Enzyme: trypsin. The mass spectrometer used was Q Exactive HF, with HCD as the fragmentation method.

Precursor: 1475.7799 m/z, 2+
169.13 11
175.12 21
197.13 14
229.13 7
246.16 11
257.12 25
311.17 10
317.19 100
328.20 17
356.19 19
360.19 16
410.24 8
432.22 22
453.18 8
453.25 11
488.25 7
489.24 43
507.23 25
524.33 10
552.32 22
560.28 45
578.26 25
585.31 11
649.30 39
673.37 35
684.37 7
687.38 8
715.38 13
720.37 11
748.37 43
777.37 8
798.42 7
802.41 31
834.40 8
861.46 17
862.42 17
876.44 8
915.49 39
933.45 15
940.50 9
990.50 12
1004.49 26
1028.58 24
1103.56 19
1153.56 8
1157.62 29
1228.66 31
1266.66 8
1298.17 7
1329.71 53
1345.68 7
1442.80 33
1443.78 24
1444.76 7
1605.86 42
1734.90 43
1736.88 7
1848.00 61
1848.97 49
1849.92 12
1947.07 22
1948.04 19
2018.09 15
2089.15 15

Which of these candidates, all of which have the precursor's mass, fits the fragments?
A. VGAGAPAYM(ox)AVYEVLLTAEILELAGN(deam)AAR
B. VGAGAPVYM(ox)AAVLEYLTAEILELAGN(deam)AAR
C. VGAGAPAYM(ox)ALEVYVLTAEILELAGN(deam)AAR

B: VGAGAPVYM(ox)AAVLEYLTAEILELAGN(deam)AAR. Matched b and y ions stand at 19 for A, 29 for B and 17 for C.

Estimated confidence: 99%
Peak labels:
m/z 169.13: PV-CO internal
m/z 175.12: y(1)
m/z 197.13: PV internal
m/z 229.13: y(2)-NH3
m/z 246.16: y(2)
m/z 257.12: GAGA internal
m/z 317.19: y(3)
m/z 328.20: a(5)
m/z 356.19: b(5)
m/z 360.19: PVY internal
m/z 432.22: y(4)
m/z 453.18: YM(ox)AA internal
m/z 453.25: b(6)
m/z 489.24: y(5)
m/z 507.23: PVYM(ox) internal
m/z 560.28: y(6)
m/z 578.26: PVYM(ox)A internal
m/z 649.30: PVYM(ox)AA internal
m/z 673.37: y(7)
m/z 687.38: a(8)
m/z 715.38: b(8)
m/z 798.42: b(9)-CH4SO
m/z 802.41: y(8)
m/z 862.42: b(9)
m/z 915.49: y(9)
m/z 933.45: b(10)
m/z 940.50: b(11)-CH4SO
m/z 1004.49: b(11)
m/z 1028.58: y(10)
m/z 1103.56: b(12)
m/z 1157.62: y(11)
m/z 1228.66: y(12)
m/z 1298.17: y(24)++
m/z 1329.71: y(13)
m/z 1345.68: b(14)
m/z 1442.80: y(14)
m/z 1443.78: prec-CH4SO++
m/z 1605.86: y(15)
m/z 1734.90: y(16)
m/z 1848.00: y(17)
m/z 1947.07: y(18)
m/z 2018.09: y(19)
m/z 2089.15: y(20)